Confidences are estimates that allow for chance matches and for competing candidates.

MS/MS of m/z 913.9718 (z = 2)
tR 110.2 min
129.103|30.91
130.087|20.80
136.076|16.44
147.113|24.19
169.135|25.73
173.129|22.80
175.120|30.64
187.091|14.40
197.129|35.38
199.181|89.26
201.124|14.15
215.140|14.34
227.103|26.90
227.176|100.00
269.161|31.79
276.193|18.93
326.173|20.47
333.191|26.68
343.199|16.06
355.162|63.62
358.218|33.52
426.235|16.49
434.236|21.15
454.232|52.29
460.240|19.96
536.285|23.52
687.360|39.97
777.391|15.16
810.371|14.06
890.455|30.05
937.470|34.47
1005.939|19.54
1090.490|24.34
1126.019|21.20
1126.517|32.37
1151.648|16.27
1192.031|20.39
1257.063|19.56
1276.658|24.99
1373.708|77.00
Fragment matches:
y2 +HL	269.161
y8	937.470
y11 +PEL	1276.658
y12 +P	1373.708
y12^2	687.360
b2 +VP	197.129
b3 +E	326.173
b4 +Q	454.232
b7 +PPE	777.391
b8 +L	890.455
y8-H2O^2	460.240
a2	169.135
a4	426.235
internal PEQ	355.162
Top hit: VPEQPPELPQLDSQHL - 90%
Calculated mass: 1825.9210 Da
Error: +4.4 ppm
Source protein: Nucleobindin-1 (Nucb1, Q02819)
Protein's organism: Mus musculus
Neutral mass: 1825.929 Da
Order taken from the database: V1-P2, P6-E7, P9-Q14, H15-L16

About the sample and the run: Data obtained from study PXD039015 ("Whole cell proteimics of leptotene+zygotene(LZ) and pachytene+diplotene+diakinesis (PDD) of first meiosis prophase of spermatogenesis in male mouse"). The sample was taken from Mus musculus. Cleaved with trypsin. Mass spectrometer: Q Exactive Plus. Fragmentation method: HCD.